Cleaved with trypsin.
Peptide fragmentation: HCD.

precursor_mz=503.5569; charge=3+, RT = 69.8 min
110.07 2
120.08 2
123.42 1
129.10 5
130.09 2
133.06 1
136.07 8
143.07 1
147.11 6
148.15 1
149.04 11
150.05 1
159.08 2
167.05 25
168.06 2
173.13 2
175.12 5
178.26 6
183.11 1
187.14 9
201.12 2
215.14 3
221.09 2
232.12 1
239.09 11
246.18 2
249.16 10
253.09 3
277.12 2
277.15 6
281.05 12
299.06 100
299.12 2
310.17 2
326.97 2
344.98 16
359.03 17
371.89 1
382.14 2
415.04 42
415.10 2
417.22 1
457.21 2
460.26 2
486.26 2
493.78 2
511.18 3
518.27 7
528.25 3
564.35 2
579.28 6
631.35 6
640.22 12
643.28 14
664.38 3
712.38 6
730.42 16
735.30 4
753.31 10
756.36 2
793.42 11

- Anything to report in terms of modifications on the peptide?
  Yes, the peptide carries oxidation on M10.

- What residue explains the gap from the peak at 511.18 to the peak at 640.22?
  It works out to 129.04, which fits glutamate (E) (residue mass 129.04).

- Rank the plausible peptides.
    DHEEELIDAM(+15.99)YK | high, 99%

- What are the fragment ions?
  110.07 = H immonium; 129.10 = y1-H2O; 130.09 = y1-NH3; 136.07 = Y immonium; 147.11 = y1; 253.09 = b2; 310.17 = y2; 382.14 = b3; 457.21 = y3; 511.18 = b4; 528.25 = y4; 579.28 = y5-CH4SO; 640.22 = b5; 643.28 = y5; 735.30 = b6-H2O; 753.31 = b6; 756.36 = y6